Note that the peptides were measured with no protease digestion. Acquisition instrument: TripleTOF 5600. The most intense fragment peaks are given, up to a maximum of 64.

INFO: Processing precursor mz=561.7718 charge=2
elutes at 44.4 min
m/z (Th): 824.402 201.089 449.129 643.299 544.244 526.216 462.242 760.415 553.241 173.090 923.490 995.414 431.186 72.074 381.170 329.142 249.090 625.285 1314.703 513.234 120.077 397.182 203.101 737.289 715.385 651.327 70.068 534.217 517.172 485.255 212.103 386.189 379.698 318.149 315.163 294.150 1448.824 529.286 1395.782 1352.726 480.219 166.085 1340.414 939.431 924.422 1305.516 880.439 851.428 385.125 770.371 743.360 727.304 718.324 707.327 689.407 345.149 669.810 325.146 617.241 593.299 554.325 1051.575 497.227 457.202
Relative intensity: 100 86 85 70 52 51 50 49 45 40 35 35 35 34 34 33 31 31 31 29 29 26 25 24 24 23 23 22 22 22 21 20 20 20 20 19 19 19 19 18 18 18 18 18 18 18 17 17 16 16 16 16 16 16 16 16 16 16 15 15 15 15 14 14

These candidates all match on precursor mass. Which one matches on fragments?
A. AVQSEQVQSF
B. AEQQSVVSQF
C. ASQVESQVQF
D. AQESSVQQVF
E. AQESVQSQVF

AEQQSVVSQF, listed as B. Count of matched b and y ions: 5 for A, 8 for B, 3 for C, 2 for D and 3 for E.

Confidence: almost certain, 99%
Peak assignments: y1 +F 166.085; y2 +Q 294.150; y3 +S 381.170; b2 +AE 201.089; b3 +Q 329.142; b4 +Q 457.202; b5 +S 544.244; b6 +V 643.299; y4-H2O 462.242; b5-H2O 526.216; b6-H2O 625.285; b9-H2O 939.431; a2 173.090; parent-NH3++ 553.241; internal QSV 315.163